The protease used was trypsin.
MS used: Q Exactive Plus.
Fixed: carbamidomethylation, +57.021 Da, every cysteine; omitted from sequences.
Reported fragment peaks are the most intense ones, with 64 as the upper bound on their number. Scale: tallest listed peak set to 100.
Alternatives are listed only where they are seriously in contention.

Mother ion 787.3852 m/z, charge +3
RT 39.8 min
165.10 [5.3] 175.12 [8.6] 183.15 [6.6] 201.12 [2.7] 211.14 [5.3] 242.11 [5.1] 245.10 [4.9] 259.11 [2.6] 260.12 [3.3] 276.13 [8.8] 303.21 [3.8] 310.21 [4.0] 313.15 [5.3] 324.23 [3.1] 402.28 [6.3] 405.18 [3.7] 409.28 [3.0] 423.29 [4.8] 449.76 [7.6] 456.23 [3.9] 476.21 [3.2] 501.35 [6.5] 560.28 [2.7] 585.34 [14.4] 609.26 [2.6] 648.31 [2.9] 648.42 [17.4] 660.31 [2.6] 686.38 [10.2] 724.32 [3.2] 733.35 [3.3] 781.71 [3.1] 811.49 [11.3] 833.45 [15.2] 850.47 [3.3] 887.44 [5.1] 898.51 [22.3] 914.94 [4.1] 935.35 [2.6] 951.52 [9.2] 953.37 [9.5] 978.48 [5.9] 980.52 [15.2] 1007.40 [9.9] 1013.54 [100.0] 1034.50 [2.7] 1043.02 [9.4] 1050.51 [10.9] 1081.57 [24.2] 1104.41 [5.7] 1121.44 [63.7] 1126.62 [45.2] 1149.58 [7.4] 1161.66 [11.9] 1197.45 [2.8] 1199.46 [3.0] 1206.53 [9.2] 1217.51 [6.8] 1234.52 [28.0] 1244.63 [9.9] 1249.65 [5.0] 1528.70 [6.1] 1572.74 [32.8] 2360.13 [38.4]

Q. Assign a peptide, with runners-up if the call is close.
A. FQEKDEDDNLIDSYFVVKR
Match probability: 99%

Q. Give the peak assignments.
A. 175.12 -> y1; 259.11 -> b2-NH3; 276.13 -> b2; 303.21 -> y2; 402.28 -> y3; 405.18 -> b3; 449.76 -> y7²⁺; 501.35 -> y4; 609.26 -> b10-NH3²⁺; 648.42 -> y5; 781.71 -> parent-NH3³⁺; 811.49 -> y6; 898.51 -> y7; 978.48 -> y16²⁺; 1007.40 -> b8; 1013.54 -> y8; 1034.50 -> y17-NH3²⁺; 1043.02 -> y17²⁺; 1104.41 -> b9-NH3; 1121.44 -> b9; 1126.62 -> y9; 1206.53 -> a10; 1217.51 -> b10-NH3; 1234.52 -> b10; 2360.13 -> parent